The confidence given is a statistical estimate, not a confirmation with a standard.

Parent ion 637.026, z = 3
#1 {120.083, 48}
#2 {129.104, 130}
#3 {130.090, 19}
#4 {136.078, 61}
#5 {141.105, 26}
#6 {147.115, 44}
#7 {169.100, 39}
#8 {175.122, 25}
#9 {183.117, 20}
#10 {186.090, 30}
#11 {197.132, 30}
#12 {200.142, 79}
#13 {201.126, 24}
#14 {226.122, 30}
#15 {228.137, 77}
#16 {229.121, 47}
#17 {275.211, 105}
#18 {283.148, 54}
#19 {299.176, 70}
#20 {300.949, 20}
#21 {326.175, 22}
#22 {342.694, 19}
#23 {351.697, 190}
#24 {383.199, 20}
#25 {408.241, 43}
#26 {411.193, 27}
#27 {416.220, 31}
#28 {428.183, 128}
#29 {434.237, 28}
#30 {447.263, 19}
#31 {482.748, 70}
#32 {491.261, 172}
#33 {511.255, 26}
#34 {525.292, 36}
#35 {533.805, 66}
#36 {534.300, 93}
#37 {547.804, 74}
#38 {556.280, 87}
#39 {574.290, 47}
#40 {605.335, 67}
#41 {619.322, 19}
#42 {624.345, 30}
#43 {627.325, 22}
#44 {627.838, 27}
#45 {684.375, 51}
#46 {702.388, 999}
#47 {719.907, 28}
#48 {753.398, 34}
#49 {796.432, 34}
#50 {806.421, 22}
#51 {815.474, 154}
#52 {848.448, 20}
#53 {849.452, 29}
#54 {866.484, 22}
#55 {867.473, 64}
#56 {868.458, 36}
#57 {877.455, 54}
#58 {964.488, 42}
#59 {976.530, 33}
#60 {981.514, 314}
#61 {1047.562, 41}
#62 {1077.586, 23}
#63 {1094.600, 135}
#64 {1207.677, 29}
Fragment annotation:
y1	147.115
y2	275.211
y4	447.263
y5	534.300
y6	605.335
y7	702.388
y7^2+	351.697
y8	815.474
y8^2+	408.241
y14^2+	719.907
b2	229.121
b7	796.432
b8	867.473
b8^2+	434.237
b9	981.514
b9^2+	491.261
b10	1094.600
b10^2+	547.804
b11	1207.677
y1-H2O	129.104
y1-NH3	130.090
y7-H2O	684.375
y7-H2O^2+	342.694
b8-H2O	849.452
b9-NH3	964.488
b9-NH3^2+	482.748
a2	201.126
PA-CO internal	141.105
PA internal	169.100
AN internal	186.090
PV internal	197.132
NI-CO internal	200.142
NI internal	228.137
ANI internal	299.176
PVE internal	326.175
PASGD internal	428.183
PVEAN internal	511.255
PASGDK internal	556.280
PVEANI internal	624.345
What it could be:
  LDNKPVEANILPASGDKK (0.99)
Modified residues: none
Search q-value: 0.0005
Stretches of unproven order: L1-D2, N3-K4, P5-E7, G15-D16

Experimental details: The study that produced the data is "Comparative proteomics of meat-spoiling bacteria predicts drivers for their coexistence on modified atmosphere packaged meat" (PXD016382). Recorded for this sample: material: bacterial cells; medium: meat simulation medium; time: exponential growth phase. enzyme=trypsin. Data were collected with HCD fragmentation on Q Exactive HF-X.